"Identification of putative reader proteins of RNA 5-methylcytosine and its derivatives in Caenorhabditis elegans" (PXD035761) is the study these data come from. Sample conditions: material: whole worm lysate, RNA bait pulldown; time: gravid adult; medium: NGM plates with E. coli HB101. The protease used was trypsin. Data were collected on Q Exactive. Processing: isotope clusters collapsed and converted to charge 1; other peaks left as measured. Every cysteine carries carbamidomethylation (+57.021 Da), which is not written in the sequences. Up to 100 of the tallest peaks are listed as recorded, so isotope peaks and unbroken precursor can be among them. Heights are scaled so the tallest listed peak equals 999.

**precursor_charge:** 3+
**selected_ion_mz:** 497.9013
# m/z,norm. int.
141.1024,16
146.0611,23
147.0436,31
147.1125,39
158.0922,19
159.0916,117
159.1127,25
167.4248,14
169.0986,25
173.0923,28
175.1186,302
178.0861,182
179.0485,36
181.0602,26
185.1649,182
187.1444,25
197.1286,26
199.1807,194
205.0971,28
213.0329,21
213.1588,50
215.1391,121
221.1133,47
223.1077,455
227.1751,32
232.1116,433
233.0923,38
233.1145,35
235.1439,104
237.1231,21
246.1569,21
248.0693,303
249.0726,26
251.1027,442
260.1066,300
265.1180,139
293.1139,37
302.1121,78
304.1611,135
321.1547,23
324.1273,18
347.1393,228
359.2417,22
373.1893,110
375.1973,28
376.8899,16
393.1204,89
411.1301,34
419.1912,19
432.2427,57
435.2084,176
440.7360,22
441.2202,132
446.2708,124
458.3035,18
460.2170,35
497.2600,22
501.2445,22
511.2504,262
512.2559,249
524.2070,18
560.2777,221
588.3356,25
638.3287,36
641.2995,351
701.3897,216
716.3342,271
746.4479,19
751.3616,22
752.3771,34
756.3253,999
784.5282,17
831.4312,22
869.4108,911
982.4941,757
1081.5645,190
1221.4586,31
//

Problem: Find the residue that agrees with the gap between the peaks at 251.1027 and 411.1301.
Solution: Observed 160.0274, residue mass 160.0306, matched to cysteine (C) with carbamidomethylation.

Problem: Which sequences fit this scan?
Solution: YSCVIIDEAHER
Match probability: 99%
Lower-ranked matches: none found

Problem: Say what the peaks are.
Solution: [(175.1186, "y1"), (304.1611, "y2"), (441.2202, "y3"), (221.1133, "y3^2"), (641.2995, "y5"), (321.1547, "y5^2"), (756.3253, "y6"), (869.4108, "y7"), (435.2084, "y7^2"), (982.4941, "y8"), (1081.5645, "y9"), (251.1027, "b2"), (411.1301, "b3"), (158.0922, "y1-17"), (233.0923, "b2-18"), (393.1204, "b3-18"), (223.1077, "a2"), (185.1649, "internal VI-28"), (199.1807, "internal II-28"), (213.1588, "internal VI"), (227.1751, "internal II"), (232.1116, "internal CV-28"), (248.0693, "internal SC"), (260.1066, "internal CV"), (347.1393, "internal SCV"), (373.1893, "internal CVI"), (233.1145, "internal CV-28 13C"), (249.0726, "internal SC 13C")]

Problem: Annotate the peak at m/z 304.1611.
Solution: The peak at m/z 304.1611 belongs to y2, i.e. the last 2 residues (ER), charge 1+.